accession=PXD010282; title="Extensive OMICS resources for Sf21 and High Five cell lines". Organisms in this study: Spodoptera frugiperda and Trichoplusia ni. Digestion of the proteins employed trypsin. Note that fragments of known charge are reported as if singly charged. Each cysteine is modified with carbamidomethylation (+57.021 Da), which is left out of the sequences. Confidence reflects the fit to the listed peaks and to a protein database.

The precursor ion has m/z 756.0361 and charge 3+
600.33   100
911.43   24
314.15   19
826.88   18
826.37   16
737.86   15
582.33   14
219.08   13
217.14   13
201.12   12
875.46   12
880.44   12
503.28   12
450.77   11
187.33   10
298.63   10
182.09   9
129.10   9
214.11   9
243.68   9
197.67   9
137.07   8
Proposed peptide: ISMLGISTDDGSDVM(+15.99)KPPTGTK, probability 90%
PTMs: oxidation on M15
Molecular formula: C94H160N24O36S2
Intensity explained: 64%
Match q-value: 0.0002
Neutral mass: 2265.086 Da
Interpreted peaks:
600.33   100 y6
911.43   24 y18²⁺
314.15   19 b3-H2O
826.88   18 ?
826.37   16 y16²⁺
737.86   15 ?
582.33   14 y6-H2O
219.08   13 internal SM
217.14   13 ?
201.12   12 b2
875.46   12 y8
880.44   12 ?
503.28   12 y5
450.77   11 ?
187.33   10 ?
298.63   10 ?
182.09   9 ?
129.10   9 y1-H2O
214.11   9 ?
243.68   9 ?
197.67   9 ?
137.07   8 ?